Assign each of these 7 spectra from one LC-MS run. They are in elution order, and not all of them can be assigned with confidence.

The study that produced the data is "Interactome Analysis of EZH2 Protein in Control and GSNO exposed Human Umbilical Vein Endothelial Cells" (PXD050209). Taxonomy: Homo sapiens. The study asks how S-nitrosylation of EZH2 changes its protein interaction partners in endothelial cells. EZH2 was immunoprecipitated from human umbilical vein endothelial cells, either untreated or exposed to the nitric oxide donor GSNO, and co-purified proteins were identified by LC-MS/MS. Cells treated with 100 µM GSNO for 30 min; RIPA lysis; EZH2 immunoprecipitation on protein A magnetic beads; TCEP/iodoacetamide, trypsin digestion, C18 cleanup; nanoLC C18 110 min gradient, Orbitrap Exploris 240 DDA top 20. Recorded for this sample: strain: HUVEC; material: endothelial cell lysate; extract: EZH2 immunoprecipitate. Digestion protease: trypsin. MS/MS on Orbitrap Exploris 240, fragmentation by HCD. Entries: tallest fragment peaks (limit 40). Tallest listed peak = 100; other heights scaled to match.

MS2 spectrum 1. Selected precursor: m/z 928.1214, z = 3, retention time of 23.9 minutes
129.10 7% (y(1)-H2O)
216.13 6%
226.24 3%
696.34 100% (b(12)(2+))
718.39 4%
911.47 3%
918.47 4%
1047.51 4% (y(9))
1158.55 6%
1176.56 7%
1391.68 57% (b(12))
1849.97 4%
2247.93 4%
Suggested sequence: GFVDILTYIHTMNVMITNTNNGWK
ID confidence: 60%
Could also be: none found
Neutral mass: 2781.342 Da

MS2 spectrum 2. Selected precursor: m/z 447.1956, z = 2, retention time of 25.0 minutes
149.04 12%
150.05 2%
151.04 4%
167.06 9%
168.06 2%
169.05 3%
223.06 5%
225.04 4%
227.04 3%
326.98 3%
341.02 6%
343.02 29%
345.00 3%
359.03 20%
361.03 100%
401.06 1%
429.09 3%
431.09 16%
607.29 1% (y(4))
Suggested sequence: DNGEM[Oxidation]RR
ID confidence: 25%
Could also be: none found
Neutral mass: 892.377 Da

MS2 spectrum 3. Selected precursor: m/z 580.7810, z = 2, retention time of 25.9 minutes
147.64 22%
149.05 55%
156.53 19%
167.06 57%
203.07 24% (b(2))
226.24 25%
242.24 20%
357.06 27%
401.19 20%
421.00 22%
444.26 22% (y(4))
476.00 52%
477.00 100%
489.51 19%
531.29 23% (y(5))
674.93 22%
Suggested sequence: SDEGQLSPATR
ID confidence: 85%
Could also be: none found
Modifications: none
Formula: C46H77N15O20
Explained intensity: 13%
Neutral mass: 1159.547 Da

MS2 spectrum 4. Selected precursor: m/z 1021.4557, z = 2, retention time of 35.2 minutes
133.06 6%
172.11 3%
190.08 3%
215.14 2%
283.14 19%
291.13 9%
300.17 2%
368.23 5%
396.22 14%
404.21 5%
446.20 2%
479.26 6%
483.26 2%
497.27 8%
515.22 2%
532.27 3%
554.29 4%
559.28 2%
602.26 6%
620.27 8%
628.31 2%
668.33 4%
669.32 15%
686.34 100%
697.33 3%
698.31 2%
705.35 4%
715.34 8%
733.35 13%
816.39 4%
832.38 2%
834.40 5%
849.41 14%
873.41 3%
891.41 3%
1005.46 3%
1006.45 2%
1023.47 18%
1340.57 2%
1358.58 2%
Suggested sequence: no peptide assigned
Neutral mass: 2040.897 Da

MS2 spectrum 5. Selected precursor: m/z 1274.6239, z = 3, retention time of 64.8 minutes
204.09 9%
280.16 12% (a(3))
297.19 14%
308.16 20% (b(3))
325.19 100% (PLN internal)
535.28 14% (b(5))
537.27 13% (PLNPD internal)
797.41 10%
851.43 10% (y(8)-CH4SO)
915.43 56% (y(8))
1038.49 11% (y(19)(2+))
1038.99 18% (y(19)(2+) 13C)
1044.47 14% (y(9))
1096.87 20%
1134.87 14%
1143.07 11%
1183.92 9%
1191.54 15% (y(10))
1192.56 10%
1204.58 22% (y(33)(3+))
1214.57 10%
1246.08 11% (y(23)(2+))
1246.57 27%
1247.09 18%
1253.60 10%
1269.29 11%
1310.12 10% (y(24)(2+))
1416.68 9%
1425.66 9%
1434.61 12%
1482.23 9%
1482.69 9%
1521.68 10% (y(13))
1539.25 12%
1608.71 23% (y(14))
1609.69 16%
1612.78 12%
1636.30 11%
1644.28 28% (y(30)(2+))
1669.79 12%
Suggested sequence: [Gln->pyro-Glu]-QVPLNPDLNQTKPGNFPSLAVSSNEFEPSNSHM[Oxidation]VK
ID confidence: 90%
Could also be: none found
Modifications: cyclisation to pyroglutamate on the N-terminus and oxidation on M33
Formula: C167H257N45O56S
Explained intensity: 58%
Neutral mass: 3820.850 Da

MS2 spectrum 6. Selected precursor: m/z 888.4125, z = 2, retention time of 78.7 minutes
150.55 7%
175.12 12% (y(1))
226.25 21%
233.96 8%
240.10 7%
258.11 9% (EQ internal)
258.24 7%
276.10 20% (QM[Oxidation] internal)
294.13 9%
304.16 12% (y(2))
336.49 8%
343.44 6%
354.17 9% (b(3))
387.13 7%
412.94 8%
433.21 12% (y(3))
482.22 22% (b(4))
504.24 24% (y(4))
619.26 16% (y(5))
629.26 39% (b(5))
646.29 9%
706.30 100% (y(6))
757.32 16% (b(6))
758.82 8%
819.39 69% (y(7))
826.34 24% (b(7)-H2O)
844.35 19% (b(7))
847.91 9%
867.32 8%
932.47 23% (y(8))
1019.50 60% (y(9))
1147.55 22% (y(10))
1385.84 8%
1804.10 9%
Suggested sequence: [Gln->pyro-Glu]-QIEQM[Oxidation]QSLISDAEER
ID confidence: 99%
Could also be: none found
Modifications: cyclisation to pyroglutamate on the N-terminus and oxidation on M5
Formula: C72H118N20O30S
Explained intensity: 79%
Neutral mass: 1774.810 Da

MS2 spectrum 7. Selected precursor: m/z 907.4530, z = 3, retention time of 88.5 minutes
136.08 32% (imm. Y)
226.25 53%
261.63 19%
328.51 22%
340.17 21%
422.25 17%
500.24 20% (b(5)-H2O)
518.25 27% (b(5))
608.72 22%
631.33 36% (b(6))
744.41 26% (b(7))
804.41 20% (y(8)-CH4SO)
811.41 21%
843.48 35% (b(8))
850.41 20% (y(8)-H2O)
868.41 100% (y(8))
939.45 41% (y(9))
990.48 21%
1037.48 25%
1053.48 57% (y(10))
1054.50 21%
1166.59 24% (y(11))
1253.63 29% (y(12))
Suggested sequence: TTSDLLLVM[Oxidation]SNLYSLNAGSLTM[Oxidation]SEK
ID confidence: 90%
Could also be: none found
Modifications: oxidation on M9 and oxidation on M22
Formula: C115H194N28O43S2
Explained intensity: 66%
Neutral mass: 2719.337 Da